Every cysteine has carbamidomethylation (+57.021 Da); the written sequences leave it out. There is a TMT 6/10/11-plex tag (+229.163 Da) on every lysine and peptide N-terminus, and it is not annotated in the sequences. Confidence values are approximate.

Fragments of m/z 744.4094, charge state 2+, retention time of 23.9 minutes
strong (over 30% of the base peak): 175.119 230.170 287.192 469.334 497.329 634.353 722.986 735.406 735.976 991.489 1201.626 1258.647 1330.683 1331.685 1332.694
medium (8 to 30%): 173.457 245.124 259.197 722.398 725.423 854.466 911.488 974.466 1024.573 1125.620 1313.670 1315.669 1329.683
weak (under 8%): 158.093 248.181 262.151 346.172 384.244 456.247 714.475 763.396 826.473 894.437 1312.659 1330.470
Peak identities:
175.12: y1 +R
262.15: y2 +S
634.35: y6
763.40: y7 +E
894.44: y8 +M
991.49: y9 +P
1201.63: y11 +PI
287.19: b1 +G
384.24: b2 +P
497.33: b3 +I
725.42: b5 +PM
854.47: b6 +E
911.49: b7 +G
1024.57: b8 +L
1125.62: b9 +T
158.09: y1-NH3
245.12: y2-NH3
346.17: y3-NH3
974.47: y9-NH3
259.20: a1
469.33: a3
826.47: a6
735.41: parent-H2O++
230.17: intact tag
Interpretation: GPIPMEGLTTSR (confidence 99%)
Modifications: only the fixed ones; Chemical formula: C61[13C]4H111N16[15N]O20S; Precursor error: +1.7 ppm; Explained intensity: 57%; Bonds covered: 11 of 11; Species: Homo sapiens; Neutral mass: 1486.804 Da; Order not fixed by the main ion series: none

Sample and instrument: Biological source: Homo sapiens. Proteolysis was carried out with trypsin. Recorded with HCD fragmentation (instrument: Orbitrap Fusion).